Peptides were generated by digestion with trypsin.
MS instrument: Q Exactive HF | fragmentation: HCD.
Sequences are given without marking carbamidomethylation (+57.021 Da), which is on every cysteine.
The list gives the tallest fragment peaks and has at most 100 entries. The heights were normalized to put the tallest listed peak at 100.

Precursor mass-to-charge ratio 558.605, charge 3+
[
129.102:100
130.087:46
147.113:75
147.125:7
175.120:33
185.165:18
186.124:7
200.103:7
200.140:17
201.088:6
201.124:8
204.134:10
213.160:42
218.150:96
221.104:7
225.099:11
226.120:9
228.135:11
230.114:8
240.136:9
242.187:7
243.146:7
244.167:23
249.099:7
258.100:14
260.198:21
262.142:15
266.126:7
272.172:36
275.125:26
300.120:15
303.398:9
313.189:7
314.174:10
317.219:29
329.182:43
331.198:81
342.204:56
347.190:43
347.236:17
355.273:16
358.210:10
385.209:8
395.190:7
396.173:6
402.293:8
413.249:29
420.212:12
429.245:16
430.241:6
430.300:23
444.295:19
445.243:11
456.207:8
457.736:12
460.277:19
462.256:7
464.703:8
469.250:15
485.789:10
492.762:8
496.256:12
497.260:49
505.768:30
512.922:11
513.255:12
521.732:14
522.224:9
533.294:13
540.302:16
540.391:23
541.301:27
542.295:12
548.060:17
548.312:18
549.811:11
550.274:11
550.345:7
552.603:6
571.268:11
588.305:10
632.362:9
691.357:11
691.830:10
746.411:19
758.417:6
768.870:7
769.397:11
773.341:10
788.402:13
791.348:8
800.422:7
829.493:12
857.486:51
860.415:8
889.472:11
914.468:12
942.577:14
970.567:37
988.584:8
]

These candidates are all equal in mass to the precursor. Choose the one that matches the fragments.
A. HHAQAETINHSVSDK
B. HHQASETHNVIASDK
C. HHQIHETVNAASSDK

B (HHQASETHNVIASDK). Matched b and y ion counts: 4 for A, 14 for B and 4 for C.

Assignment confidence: 99%
Assigned peaks:
mz,ion
129.10,y1-H2O
147.11,y1
130.09,y1-NH3
275.13,b2
746.41,y7
262.14,y2
521.73,b9(2+)
533.29,y5
513.26,y14(3+) isotope
420.21,y4
512.92,y14(3+)
571.27,b10(2+)
773.34,b7-H2O
691.83,y13-NH3(2+)
632.36,y6
791.35,b7
464.70,b8(2+)
492.76,y9(2+)
456.21,b4-H2O
768.87,y14(2+)
552.60,precursor-H2O(3+)
396.17,b7(2+)